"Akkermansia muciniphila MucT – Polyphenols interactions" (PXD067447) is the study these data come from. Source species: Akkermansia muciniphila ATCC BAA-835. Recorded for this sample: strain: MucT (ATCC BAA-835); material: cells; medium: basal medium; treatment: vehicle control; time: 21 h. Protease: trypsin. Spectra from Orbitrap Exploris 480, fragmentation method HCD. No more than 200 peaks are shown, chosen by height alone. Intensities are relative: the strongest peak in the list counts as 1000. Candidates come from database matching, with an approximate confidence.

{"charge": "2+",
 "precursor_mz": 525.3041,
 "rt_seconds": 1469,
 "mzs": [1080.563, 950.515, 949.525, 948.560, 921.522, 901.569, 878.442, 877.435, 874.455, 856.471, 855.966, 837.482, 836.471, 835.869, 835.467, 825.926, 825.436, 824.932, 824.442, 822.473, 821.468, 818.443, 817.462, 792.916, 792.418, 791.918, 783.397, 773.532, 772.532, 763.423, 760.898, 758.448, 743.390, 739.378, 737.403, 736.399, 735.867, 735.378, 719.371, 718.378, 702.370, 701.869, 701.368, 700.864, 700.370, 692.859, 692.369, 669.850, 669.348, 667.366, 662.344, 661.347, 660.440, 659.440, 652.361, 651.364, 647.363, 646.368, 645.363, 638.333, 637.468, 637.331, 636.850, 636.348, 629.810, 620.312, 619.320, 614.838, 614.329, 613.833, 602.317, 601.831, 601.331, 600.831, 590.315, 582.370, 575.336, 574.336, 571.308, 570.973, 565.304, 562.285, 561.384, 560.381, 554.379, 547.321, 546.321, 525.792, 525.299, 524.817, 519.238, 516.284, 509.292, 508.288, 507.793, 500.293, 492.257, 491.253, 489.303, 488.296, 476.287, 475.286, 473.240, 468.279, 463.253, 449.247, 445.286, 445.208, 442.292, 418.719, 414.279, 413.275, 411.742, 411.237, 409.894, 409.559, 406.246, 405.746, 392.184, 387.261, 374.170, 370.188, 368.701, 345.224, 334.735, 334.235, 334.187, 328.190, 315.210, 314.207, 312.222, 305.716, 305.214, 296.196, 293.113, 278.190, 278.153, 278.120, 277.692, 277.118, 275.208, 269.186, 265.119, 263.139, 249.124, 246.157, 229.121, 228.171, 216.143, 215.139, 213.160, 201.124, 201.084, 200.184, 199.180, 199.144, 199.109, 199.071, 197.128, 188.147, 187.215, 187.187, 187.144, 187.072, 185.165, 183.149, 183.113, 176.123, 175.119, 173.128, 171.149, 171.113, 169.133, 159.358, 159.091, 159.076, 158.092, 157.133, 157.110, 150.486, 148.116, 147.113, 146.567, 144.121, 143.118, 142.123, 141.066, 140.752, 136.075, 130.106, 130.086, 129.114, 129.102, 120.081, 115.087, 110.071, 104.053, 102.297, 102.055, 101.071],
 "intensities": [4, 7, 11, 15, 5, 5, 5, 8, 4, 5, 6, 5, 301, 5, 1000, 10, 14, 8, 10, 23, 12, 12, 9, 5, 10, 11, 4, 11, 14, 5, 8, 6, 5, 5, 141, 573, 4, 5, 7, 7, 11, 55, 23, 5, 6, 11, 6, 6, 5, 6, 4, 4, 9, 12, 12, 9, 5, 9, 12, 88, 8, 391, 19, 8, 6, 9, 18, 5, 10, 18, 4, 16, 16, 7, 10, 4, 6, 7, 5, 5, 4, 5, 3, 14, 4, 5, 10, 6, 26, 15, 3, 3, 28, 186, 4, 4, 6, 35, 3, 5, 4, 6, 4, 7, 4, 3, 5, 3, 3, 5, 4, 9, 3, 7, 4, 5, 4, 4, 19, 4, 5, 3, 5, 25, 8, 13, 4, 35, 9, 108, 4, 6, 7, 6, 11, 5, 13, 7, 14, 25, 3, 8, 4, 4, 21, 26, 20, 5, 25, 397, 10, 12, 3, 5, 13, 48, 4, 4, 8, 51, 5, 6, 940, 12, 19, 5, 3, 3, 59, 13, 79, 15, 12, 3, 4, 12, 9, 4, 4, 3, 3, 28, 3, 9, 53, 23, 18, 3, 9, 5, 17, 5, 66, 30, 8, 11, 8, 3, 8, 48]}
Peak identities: 102.055 is imm(E) | 129.114 is imm(R) | 136.075 is imm(Y) | 143.118 is VA-CO internal | 144.121 is VA-CO internal isotope | 157.110 is y(1)-H2O | 158.092 is y(1)-NH3 | 171.113 is VA internal | 171.149 is VV-CO internal | 175.119 is y(1) | 176.123 is y(1) isotope | 185.165 is IV-CO internal | 187.144 is a(2) | 188.147 is a(2) isotope | 197.128 is b(2)-H2O | 199.144 is VV internal | 213.160 is IV internal | 215.139 is b(2) | 216.143 is b(2) isotope | 246.157 is y(2) | 263.139 is YV internal | 265.119 is EY-CO internal | 293.113 is EY internal | 296.196 is b(3)-H2O | 314.207 is b(3) | 315.210 is b(3) isotope | 345.224 is y(3) | 368.701 is y(6)++ | 374.170 is VEY-H2O internal | 392.184 is VEY internal | 413.275 is b(4) | 414.279 is b(4) isotope | 491.253 is VVEY internal | 492.257 is VVEY internal isotope | 508.288 is y(4) | 509.292 is y(4) isotope | 525.299 is prec++ | 619.320 is y(5)-H2O | 637.331 is y(5) | 638.333 is y(5) isotope | 719.371 is y(6)-NH3 | 736.399 is y(6) | 737.403 is y(6) isotope | 817.462 is y(7)-H2O | 818.443 is y(7)-NH3 | 835.467 is y(7) | 836.471 is y(7) isotope | 948.560 is y(8)
Leading candidate: TIVVEYVAR
Match confidence: 99%
Modifications: none | Share of listed intensity explained: 78% | Cleavages seen: 8 of 8 | Species: Akkermansia muciniphila